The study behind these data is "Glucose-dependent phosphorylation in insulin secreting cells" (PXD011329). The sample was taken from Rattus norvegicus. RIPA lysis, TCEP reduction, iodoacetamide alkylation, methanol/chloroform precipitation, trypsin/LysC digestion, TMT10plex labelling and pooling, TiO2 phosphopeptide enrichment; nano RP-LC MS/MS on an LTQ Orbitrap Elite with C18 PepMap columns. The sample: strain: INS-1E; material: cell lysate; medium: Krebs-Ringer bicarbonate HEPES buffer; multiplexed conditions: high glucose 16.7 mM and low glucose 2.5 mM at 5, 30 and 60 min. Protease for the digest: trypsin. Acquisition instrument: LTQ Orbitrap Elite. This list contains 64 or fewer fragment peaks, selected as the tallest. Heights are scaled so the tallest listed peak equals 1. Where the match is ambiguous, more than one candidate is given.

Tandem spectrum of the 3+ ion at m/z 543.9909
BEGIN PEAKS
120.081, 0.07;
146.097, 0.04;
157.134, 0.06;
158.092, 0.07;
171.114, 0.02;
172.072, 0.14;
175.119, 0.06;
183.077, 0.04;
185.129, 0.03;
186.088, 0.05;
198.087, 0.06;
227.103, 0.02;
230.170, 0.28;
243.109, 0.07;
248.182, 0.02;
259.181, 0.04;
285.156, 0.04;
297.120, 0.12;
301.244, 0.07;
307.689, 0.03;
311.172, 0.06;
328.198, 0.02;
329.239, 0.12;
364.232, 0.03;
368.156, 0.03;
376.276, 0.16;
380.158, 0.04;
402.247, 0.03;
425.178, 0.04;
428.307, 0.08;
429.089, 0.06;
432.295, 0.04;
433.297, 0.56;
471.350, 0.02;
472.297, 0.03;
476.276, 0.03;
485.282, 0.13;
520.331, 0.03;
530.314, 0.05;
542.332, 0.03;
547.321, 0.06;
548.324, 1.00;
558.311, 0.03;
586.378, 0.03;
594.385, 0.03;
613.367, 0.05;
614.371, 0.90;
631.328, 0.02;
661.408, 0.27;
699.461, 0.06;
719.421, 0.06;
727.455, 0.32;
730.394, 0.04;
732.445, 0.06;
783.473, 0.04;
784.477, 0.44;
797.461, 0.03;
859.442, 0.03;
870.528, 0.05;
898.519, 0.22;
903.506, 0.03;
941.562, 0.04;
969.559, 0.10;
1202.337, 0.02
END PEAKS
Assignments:
  376.276 y1
  433.297 y2
  548.324 y3
  661.408 y4
  732.445 y5
  903.506 y7
  329.239 b1
  428.307 b2
  614.371 b4
  727.455 b5
  784.477 b6
  898.519 b7
  969.559 b8
  530.314 y3-H2O
  301.244 a1
  586.378 a4
  699.461 a5
  870.528 a7
  941.562 a8
  157.134 AL-CO internal
  158.092 NA-CO internal
  171.114 LG internal
  172.072 GN internal
  185.129 AL internal
  186.088 NA internal
  243.109 GNA internal
  285.156 LGN internal
  230.170 cleaved tag
Candidate: [TMT6plex]-VVDALGNAIDGK[TMT6plex]
P(correct): 0.99
Other possibilities: none in contention
Chemical formula: C66[13C]8H126N16[15N]2O22; Theoretical neutral mass: 1628.9503 Da; Matched intensity: 78%; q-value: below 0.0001; Neutral mass: 1628.951 Da; Order taken from the database: D3-A4